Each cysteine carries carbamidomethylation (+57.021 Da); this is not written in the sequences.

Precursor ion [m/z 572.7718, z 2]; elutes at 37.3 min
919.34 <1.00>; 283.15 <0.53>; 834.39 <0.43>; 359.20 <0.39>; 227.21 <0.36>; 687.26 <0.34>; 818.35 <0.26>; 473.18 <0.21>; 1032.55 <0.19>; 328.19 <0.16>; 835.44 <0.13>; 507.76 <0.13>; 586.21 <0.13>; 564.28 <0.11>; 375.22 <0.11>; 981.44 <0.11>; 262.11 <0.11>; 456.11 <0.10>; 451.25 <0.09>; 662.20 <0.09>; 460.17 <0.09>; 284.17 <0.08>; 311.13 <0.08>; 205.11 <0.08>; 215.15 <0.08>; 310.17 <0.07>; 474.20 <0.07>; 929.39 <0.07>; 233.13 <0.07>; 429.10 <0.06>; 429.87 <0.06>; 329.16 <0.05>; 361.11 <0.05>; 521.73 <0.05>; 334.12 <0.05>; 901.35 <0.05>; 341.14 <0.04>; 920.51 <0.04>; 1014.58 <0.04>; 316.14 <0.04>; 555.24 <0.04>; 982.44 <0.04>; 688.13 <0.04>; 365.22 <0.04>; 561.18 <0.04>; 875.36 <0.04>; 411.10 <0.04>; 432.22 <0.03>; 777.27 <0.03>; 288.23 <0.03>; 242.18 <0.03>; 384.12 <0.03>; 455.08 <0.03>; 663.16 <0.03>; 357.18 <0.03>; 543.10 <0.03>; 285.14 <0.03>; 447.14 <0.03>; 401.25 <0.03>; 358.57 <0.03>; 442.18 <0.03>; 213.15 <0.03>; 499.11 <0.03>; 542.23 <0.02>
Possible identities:
  YFGDGMVIDK	99%
Chemical formula: C52H77N11O16S; Explained intensity: 25%; Species: Bacillus subtilis; Residues the ladder does not order: G5-V7, D9-K10
Fragment annotation:
262.11 → y2
283.15 → a2
311.13 → b2
357.18 → y3-H2O
375.22 → y3
455.08 → a4
662.20 → y6
663.16 → y6 M+1
777.27 → y7
834.39 → y8
835.44 → y8 M+1
981.44 → y9
982.44 → y9 M+1

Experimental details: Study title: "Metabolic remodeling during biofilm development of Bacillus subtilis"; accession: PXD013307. The specimen is from Bacillus subtilis subsp. subtilis NCIB 3610 = ATCC 6051 = DSM 10. Sample details: strain: NCIB 3610; material: pellicle biofilm cells; time: 32 h. Protein cleavage by trypsin. MS/MS fragmentation: HCD. Fragment masses are of low resolution, good to about 0.5 m/z.